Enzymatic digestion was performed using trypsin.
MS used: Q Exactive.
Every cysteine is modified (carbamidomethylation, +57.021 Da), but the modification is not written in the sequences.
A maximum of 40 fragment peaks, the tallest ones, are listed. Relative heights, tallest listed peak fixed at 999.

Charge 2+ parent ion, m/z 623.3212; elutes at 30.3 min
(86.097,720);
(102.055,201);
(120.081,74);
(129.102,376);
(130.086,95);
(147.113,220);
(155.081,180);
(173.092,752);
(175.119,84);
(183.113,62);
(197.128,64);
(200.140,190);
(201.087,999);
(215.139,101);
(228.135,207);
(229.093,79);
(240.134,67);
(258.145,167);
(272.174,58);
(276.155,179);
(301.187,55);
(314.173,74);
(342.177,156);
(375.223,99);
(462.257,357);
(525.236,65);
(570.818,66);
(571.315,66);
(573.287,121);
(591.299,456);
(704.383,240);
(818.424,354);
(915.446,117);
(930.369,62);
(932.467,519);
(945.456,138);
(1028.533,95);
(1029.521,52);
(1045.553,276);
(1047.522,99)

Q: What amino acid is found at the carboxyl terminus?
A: K, lysine.

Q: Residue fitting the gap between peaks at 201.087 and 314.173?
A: The match is leucine or isoleucine (L/I): gap 113.086, residue mass 113.084.

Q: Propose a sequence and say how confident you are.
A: AELNNIESVEK
ID confidence: 99%

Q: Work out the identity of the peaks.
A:
86.097: imm(L/I)
102.055: imm(E)
129.102: y1-H2O
130.086: y1-NH3
147.113: y1
173.092: a2
200.140: internal-LN-CO
201.087: b2
228.135: internal-LN
229.093: internal-NN
258.145: y2-H2O
276.155: y2
314.173: b3
342.177: internal-LNN
375.223: y3
462.257: y4
525.236: b5-NH3
573.287: y5-H2O
591.299: y5
704.383: y6
818.424: y7
915.446: y8-NH3
932.467: y8
1028.533: y9-NH3
1045.553: y9

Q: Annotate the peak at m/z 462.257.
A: What appears at m/z 462.257 is y4, namely the last 4 residues (SVEK), charge 1+.

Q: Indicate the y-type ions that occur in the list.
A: y1, y2, y3, y4, y5, y6, y7, y8 and y9.